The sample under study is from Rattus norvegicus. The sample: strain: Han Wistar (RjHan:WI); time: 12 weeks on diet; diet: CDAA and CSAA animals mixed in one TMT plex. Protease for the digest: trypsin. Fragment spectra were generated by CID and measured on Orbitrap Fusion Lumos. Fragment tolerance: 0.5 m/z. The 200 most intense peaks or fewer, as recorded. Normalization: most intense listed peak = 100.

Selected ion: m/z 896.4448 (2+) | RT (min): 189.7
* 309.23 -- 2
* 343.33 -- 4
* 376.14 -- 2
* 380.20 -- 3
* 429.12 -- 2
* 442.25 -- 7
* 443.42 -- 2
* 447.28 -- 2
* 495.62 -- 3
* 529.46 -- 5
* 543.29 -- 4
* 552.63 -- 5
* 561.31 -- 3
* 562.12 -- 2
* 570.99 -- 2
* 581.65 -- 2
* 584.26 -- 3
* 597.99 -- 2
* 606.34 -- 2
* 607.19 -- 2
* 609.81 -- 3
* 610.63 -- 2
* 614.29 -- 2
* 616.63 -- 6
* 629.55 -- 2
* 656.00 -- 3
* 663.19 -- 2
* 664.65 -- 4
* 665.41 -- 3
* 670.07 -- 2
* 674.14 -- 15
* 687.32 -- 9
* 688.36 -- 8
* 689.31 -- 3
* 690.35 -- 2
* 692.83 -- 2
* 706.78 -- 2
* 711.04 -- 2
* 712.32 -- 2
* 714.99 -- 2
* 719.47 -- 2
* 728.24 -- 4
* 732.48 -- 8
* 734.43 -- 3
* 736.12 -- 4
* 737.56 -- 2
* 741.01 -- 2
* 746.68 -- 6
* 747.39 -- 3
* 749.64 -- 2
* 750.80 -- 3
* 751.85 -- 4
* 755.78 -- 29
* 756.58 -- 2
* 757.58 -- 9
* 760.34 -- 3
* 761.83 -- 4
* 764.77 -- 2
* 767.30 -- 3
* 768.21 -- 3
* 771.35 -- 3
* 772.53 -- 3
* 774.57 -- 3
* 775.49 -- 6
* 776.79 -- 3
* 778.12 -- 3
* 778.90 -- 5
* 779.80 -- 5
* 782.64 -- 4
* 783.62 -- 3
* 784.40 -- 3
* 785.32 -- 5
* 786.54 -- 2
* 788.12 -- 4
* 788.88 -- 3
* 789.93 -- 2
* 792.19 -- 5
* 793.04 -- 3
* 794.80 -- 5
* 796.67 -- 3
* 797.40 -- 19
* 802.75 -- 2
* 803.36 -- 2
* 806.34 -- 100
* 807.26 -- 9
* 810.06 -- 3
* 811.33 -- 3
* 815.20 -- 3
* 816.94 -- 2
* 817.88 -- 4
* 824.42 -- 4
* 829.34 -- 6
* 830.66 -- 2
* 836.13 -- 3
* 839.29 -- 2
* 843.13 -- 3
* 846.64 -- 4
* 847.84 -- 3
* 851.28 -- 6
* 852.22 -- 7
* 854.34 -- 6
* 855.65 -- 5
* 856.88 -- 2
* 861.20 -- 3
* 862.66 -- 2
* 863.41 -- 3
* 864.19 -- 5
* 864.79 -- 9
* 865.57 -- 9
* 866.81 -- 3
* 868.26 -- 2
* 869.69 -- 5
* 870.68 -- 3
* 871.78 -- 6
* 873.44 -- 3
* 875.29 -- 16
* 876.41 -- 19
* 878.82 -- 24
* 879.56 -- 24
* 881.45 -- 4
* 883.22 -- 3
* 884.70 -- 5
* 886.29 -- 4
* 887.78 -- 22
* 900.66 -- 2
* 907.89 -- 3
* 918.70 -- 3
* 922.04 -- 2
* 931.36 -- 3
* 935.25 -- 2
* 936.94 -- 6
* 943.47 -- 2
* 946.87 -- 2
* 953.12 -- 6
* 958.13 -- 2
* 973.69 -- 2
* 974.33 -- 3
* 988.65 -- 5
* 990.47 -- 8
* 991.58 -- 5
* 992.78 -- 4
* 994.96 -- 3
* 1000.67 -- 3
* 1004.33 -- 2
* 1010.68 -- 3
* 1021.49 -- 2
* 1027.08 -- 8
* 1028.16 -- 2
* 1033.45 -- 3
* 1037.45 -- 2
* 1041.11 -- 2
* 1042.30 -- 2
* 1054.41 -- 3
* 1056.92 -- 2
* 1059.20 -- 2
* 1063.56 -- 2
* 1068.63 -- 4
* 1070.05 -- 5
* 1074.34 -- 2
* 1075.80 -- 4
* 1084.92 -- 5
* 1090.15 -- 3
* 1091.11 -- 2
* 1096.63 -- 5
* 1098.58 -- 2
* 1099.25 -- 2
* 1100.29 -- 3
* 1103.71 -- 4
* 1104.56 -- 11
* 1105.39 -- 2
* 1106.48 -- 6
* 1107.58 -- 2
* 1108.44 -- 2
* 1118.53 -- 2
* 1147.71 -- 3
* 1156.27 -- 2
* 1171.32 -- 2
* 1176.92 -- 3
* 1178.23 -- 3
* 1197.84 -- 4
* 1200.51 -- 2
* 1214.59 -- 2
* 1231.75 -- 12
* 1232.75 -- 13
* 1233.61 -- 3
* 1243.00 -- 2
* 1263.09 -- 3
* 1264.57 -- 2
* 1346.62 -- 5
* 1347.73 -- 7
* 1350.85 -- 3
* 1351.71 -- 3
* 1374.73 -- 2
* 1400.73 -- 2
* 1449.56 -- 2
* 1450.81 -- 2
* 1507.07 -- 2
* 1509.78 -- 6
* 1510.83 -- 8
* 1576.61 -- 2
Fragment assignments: 1231.75 is b10, 687.32 is b5, 990.47 is b8, 442.25 is b2, 1509.78 is b12, 1346.62 is b11, 991.58 is b8 M+1, 785.32 is y6-NH3, 1214.59 is b10-NH3, 443.42 is b2 M+1, 1449.56 is y13
Likeliest peptide: [TMT6plex]-IVSSASTDLQDYTY
Confidence: high, 90%
Other contenders: n/a
Molecular formula: C76[13C]4H123N16[15N]O29
Error: -1.5 ppm
Explained intensity: 7%
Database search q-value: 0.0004
Source protein: AP-2 complex subunit alpha (Ap2a1, A0A8I6A4J2)
Cleavage: one end was not made by the enzyme
Order taken from the database: S3-A5, S6-D8, L9-Q10, T13-Y14